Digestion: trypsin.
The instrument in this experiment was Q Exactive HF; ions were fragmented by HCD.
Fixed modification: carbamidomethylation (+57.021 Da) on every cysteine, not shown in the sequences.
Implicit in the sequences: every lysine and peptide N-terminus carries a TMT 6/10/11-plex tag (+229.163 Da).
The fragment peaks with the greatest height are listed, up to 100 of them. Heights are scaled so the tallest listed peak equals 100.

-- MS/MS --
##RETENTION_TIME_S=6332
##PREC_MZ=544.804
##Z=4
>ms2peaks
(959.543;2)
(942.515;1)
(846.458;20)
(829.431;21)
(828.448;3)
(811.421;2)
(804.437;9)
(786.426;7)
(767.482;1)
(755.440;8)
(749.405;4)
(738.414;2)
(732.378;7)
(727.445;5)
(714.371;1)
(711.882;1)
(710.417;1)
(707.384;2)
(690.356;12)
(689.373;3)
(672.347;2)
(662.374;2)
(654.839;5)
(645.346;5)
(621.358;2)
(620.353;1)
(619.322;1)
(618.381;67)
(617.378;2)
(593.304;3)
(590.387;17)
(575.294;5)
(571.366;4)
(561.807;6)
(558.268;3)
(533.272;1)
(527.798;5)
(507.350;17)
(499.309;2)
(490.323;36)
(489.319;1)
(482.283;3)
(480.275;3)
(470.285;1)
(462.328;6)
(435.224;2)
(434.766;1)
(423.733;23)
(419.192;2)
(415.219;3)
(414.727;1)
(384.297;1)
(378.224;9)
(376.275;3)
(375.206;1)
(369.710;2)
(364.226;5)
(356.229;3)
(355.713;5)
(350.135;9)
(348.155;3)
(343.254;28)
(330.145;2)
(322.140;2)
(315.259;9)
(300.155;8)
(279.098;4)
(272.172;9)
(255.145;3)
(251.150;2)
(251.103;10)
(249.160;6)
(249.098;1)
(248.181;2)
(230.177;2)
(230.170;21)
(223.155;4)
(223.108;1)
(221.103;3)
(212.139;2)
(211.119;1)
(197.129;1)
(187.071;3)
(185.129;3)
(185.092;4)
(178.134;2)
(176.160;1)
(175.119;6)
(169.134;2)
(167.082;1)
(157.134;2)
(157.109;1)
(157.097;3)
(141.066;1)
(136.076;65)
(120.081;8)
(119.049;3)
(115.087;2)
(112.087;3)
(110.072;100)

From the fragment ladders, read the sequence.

The precursor has m/z 544.804 and charge 4+, which gives a neutral mass of 2175.187 Da.

For the y series, read from the C-terminus and start from water plus a proton (19.018):
y1 175.119: +156.101 = R
y2 272.172: +97.053 = P
y4 499.309: +227.137 = a gap (could be A + R, or L/I + N, or Q + V, in either order)
y5 662.374: +163.065 = Y
y6 749.405: +87.031 = S
y7 846.458: +97.053 = P
y8 959.543: +113.085 = L/I
From: last y ion; to: whole peptide (MH+); difference: 1216.65 = a gap, not read here

b ladder from the N-terminus, baseline proton = 1.007:
b1 343.254: +342.247 = L/I with the terminal +229.16
b2 490.323: +147.069 = F
b3 618.381: +128.058 = Q
b4 755.440: +137.059 = H

Given the precursor mass, the b ion at 755.440 and the y ion at 959.543 break bonds that are 462.22 apart: a gap, not read here

Reading, N- to C-terminus: LFQH[462.22 Da]LPSY[227.137 Da]PR (unresolved stretches are given as masses). Any L could be I.

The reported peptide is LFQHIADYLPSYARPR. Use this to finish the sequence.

- IADY: calculated 462.211, observed 462.22
- AR: calculated 227.138, observed 227.137
Peptide mass: 2175.179 Da (calculated).

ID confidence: 99%
Interpreted peaks:
mz,ion
110.072,imm. H
112.087,imm. R-17
120.081,imm. F
136.076,imm. Y
157.097,PS-28 internal
157.109,y1-18
157.134,IA-28 internal
167.082,PS-18 internal
175.119,y1
185.092,PS internal
185.129,IA internal
187.071,AD internal
223.108,SY-28 internal
223.155,HI-28 internal
230.170,whole tag
251.103,SY internal
251.150,HI internal
255.145,y2-17
272.172,y2
279.098,DY internal
300.155,IAD internal
315.259,a1
322.140,SYA internal
330.145,PSY-18 internal
343.254,b1
348.155,PSY internal
350.135,ADY internal
369.710,b4-17^2
375.206,y6^2
378.224,b4^2
414.727,y7-18^2
415.219,y7-17^2
419.192,PSYA internal
423.733,y7^2
434.766,b5^2
462.328,a2
470.285,b6^2
480.275,y8^2
482.283,y4-17
490.323,b2
499.309,y4
527.798,b7^2
561.807,y9^2
575.294,PSYAR internal
590.387,a3
618.381,b3
619.322,y10^2
645.346,y5-17
654.839,y11^2
662.374,y5
672.347,PSYARP internal
727.445,a4
732.378,y6-17
738.414,b4-17
749.405,y6
755.440,b4
828.448,y7-18
829.431,y7-17
846.458,y7
942.515,y8-17
959.543,y8